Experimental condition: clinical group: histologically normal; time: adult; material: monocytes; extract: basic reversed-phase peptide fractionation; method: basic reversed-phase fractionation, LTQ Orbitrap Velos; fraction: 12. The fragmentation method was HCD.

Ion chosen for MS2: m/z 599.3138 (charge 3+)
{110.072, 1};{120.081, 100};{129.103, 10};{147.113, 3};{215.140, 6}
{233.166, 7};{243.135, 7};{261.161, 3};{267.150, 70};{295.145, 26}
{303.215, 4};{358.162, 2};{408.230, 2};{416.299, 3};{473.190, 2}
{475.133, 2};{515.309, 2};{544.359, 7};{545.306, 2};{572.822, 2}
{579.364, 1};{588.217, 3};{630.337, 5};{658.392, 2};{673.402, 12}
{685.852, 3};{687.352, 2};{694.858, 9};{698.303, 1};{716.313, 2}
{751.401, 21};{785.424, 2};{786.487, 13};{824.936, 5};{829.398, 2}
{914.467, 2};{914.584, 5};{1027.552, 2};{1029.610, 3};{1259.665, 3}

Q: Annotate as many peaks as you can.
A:
ion	m/z
y1	147.113
y2	303.215
y3	416.299
y4	544.359
y5	673.402
y6	786.487
y7	914.584
y8	1029.610
y8++	515.309
y9++	572.822
y10	1259.665
y10++	630.337
y11++	694.858
y12++	751.401
y13++	824.936
b2	295.145
b3	408.230
y1-H2O	129.103
y11-H2O++	685.852
a2	267.150
internal LE-CO	215.140
internal FL-CO	233.166
internal LE	243.135
internal FL	261.161
internal LED	358.162
internal LEDD	473.190
internal EDDD	475.133
immonium F	120.081

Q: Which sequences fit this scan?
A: FFLEDDDKLEQIRK (confidence 0.99)